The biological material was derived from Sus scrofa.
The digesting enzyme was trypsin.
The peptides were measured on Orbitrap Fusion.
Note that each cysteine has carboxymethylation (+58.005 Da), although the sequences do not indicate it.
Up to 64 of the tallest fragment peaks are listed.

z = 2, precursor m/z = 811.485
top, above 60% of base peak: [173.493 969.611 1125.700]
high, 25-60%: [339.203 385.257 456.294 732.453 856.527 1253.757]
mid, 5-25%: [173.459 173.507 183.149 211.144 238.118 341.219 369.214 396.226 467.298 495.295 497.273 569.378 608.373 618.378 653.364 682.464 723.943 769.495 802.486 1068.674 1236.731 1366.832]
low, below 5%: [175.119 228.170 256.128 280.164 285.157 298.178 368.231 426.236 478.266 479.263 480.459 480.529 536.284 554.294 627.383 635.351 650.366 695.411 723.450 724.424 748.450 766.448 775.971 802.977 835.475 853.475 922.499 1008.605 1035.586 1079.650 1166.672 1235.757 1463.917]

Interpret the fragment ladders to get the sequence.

With m/z 811.485 and charge 2+, the precursor has a neutral mass of 1620.955 Da.

Here is the y series, read from the C-terminus and starting from water plus a proton (19.018):
y1 175.119: +156.101 = R
y3 385.257: +210.138 = a mass that would fit L/I + P
y4 456.294: +71.037 = A
y5 569.378: +113.084 = L/I
y6 682.464: +113.086 = L/I
y7 769.495: +87.031 = S
y8 856.527: +87.032 = S
y9 969.611: +113.084 = L/I
y10 1068.674: +99.063 = V
y11 1125.700: +57.026 = G
y12 1253.757: +128.057 = Q
y13 1366.832: +113.075 = L/I
Mass difference, last y ion to MH+: 255.13 = an open gap

The b series is read from the N-terminus and starts from a proton (1.007):
b? 256.128: +255.121 = an open gap
b? 369.214: +113.086 = L/I
b? 497.273: +128.059 = Q
b? 554.294: +57.021 = G
b? 653.364: +99.070 = V
b? 766.448: +113.084 = L/I
b? 853.475: +87.027 = S
b? 1166.672: +313.197 = an open gap

Reading, N- to C-terminus: [255.121 Da]LQGVLSSLLA[210.138 Da]R (unresolved stretches are given as masses). L stands for leucine or isoleucine, which have the same mass.

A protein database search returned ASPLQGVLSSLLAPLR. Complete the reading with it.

255.121: ASP, 255.122 by calculation
210.138: PL, 210.137 by calculation
Total: 1620.956 Da calculated, 1620.955 Da from the precursor.

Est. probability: 99%
Peak identities:
- y1, 175.119
- internal PL-CO, 183.149
- internal PL, 211.144
- b3-H2O, 238.118
- b3, 256.128
- internal SPL-H2O, 280.164
- internal QGV, 285.157
- internal SPL, 298.178
- internal PLQ, 339.203
- a4, 341.219
- y3-NH3, 368.231
- b4, 369.214
- y3, 385.257
- internal PLQG, 396.226
- internal SPLQ, 426.236
- y4, 456.294
- b5-H2O, 479.263
- internal PLQGV, 495.295
- b5, 497.273
- b6-H2O, 536.284
- b6, 554.294
- y5, 569.378
- y12-H2O 2+, 618.378
- y12 2+, 627.383
- b7-H2O, 635.351
- b7, 653.364
- y6, 682.464
- y14-H2O 2+, 723.450
- y14-NH3 2+, 723.943
- y14 2+, 732.453
- b8, 766.448
- y7, 769.495
- y15 2+, 775.971
- p-H2O 2+, 802.486
- p-NH3 2+, 802.977
- b9-H2O, 835.475
- b9, 853.475
- y8, 856.527
- b10-H2O, 922.499
- y9, 969.611
- b11-H2O, 1035.586
- y10, 1068.674
- y11, 1125.700
- b12, 1166.672
- y12-H2O, 1235.757
- y12-NH3, 1236.731
- y12, 1253.757
- y13, 1366.832